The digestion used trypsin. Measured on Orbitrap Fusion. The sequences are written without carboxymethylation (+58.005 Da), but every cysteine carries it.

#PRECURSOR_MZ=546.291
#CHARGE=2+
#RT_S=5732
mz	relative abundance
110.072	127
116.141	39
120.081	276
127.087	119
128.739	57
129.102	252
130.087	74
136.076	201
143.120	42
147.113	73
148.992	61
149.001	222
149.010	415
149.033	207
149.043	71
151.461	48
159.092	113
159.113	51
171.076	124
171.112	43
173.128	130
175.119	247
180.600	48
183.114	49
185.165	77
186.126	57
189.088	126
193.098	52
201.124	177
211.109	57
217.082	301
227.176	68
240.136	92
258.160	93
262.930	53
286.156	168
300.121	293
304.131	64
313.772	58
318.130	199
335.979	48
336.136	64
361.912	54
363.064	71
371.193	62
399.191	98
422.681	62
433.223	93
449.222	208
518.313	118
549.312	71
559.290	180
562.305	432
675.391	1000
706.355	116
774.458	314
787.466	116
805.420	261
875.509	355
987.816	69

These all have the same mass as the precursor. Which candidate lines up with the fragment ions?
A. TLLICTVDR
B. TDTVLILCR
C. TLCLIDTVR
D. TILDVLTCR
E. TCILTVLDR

Candidate B: TDTVLILCR. Compare the matched b and y ions: 1 for A, 9 for B, 1 for C, 2 for D and 1 for E.

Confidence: firm
Marked peaks: {"y1": 175.119, "y2": 336.136, "y3": 449.222, "y4": 562.305, "y5": 675.391, "y6": 774.458, "y7": 875.509, "b2": 217.082, "b3": 318.130, "b3-H2O": 300.121, "b4-H2O": 399.191, "a2": 189.088, "internal-TV-CO": 173.128, "internal-TV-H2O": 183.114, "internal-TV": 201.124, "internal-LI": 227.176}